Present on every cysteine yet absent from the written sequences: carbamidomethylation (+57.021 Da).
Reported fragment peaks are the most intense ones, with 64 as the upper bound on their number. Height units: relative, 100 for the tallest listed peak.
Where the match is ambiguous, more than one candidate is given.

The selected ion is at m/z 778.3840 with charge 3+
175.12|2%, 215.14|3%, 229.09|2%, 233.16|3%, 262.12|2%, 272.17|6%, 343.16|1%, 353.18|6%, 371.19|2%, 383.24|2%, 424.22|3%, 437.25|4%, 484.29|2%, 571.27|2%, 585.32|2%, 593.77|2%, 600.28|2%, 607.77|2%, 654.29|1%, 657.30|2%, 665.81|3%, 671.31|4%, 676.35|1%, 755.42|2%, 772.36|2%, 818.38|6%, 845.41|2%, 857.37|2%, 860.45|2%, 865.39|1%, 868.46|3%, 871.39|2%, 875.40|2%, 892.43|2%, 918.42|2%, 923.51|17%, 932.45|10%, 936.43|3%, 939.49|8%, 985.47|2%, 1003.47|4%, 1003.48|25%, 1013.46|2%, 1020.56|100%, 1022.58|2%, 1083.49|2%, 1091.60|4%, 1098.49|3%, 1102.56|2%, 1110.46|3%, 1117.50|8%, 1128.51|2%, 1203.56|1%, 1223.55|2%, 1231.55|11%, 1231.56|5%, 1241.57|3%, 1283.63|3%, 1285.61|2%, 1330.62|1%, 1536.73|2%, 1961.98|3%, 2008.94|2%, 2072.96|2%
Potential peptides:
  FISHDAFGQNNVASDM(ox)VTHVK (good)
PTMs: oxidation on M16 | Chemical formula: C101H153N29O33S | Backbone bonds with an ion: 13 of 20 | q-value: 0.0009 | Order not fixed by the main ion series: F1-I2, S3-D5, D15-V17, H19-K21
Identified fragments: 383.24: y3, 484.29: y4, 845.41: y7, 932.45: y8, 1003.48: y9, 1102.56: y10, 2072.96: y19, 600.28: b5, 671.31: b6, 818.38: b7, 875.40: b8, 1003.47: b9, 1117.50: b10, 1231.55: b11, 1330.62: b12, 665.81: b12++, 868.46: y8-CH4SO, 939.49: y9-CH4SO, 985.47: y9-H2O, 2008.94: y19-CH4SO, 607.77: b11-NH3++, 657.30: b12-NH3++, 233.16: a2, 1203.56: a11, 772.36: precursor-H2O+++, 437.25: internal VTHV

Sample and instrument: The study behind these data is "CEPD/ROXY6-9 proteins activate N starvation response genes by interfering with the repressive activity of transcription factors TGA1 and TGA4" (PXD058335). The sample derives from Arabidopsis thaliana. Proximity labeling (TurboID) was used to identify proteins near the glutaredoxin-like protein ROXY9/CEPD in Arabidopsis roots, to understand how CEPDs activate nitrogen starvation response genes through TGA1/TGA4 transcription factors. Roots from UBQ10:HA2-TurboID-ROXY9 lines (cepd quadruple mutant background) and a UBQ10:HA2-TurboID control line, grown under full-nutrition or full-to-low nitrogen transfer regimes, were biotin-labeled in 4 independent experiments. Experimental condition: strain: Col-0; material: root; treatment: biotin 150 µM, 1 h; extract: streptavidin pull-down of biotinylated proteins. The sample was digested using trypsin. Spectra were acquired on Q Exactive HF. Charge deconvolution was applied to those fragments whose charge was readable.